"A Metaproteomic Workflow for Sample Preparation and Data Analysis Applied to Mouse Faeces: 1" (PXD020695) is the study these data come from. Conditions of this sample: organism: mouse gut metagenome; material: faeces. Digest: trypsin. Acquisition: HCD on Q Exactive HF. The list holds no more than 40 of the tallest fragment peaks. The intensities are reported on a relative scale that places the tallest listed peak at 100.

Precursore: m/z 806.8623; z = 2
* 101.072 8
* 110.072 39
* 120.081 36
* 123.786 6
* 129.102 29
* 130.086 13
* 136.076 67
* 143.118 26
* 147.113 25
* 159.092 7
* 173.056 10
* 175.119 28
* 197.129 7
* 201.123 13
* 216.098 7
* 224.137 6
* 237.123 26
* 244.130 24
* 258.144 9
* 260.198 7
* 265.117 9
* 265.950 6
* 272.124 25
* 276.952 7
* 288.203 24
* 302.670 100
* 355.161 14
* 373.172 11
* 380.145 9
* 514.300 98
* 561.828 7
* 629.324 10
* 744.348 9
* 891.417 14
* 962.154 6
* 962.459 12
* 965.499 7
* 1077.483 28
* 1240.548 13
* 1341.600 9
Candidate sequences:
1. DGVTYDAFDDPELR, 99%
PTMs: none | Formula: C70H101N17O27 | Calculated mass: 1611.7053 Da | Error: +3.0 ppm | Matched intensity: 61% | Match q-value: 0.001 | Observed mass: 1611.710 Da | Residues the ladder does not order: D1-G2, P11-E12
Fragment matches: Imm-F 120.081, Imm-Y 136.076, b2 173.056, y1 175.119, internal VT 201.123, internal TY-CO 237.123, a3 244.130, internal GVT 258.144, internal TY 265.117, b3 272.124, y2 288.203, b4-H2O 355.161, b4 373.172, internal TYD 380.145, y4 514.300, y5 629.324, y6 744.348, y7 891.417, y8 962.459, y9 1077.483, y10 1240.548, y11 1341.600